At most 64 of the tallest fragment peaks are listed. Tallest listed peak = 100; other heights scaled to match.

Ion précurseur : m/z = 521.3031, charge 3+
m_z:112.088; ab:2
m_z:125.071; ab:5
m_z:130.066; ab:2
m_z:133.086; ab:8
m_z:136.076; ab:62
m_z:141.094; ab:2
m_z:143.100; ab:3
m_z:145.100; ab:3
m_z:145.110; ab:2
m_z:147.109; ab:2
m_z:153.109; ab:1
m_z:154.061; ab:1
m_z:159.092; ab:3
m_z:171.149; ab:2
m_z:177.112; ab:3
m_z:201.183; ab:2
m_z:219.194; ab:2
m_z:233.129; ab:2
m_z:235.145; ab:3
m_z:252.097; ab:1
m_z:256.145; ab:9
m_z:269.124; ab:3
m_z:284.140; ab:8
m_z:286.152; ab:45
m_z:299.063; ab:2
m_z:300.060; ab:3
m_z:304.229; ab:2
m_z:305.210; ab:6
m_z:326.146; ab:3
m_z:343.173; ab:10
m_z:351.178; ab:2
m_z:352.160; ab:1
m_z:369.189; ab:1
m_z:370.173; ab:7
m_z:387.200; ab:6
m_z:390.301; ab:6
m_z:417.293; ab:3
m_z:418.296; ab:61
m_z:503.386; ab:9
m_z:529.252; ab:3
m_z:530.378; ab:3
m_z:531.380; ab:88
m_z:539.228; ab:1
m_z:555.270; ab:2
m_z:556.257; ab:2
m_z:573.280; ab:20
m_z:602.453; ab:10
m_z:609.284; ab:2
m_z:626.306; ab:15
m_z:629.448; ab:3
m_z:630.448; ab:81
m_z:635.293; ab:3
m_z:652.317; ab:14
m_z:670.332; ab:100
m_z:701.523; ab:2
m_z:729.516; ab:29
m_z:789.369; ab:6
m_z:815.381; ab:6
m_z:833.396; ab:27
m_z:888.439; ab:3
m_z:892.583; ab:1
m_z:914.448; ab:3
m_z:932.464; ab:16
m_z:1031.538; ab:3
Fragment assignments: 286.15 = y2+, 387.20 = y3+, 573.28 = y4+, 670.33 = y5+, 833.40 = y6+, 932.46 = y7+, 1031.54 = y8+, 418.30 = b1+, 531.38 = b2+, 630.45 = b3+, 729.52 = b4+, 892.58 = b5+, 269.12 = y2-NH3+, 369.19 = y3-H2O+, 370.17 = y3-NH3+, 555.27 = y4-H2O+, 556.26 = y4-NH3+, 652.32 = y5-H2O+, 815.38 = y6-H2O+, 914.45 = y7-H2O+, 390.30 = a1+, 503.39 = a2+, 602.45 = a3+, 701.52 = a4+, 256.15 = internal-PW-CO, 284.14 = internal-PW, 112.09 = immonium R-NH3, 136.08 = immonium Y, 159.09 = immonium W, 305.21 = cleaved tag
Candidate sequences:
1. (itraq8)-LLVVYPWTQ(-nh3)R, 75%

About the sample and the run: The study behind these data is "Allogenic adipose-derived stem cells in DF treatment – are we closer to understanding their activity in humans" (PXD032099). This sample is of Homo sapiens origin. Sample details: material: wound scraping; clinical group: neuropathic diabetic foot ulcer. For digestion, trypsin was used. Tandem mass spectra were obtained on Q Exactive. The peak lists were processed by MaxQuant, which moves fragments of known charge to their 1+ m/z.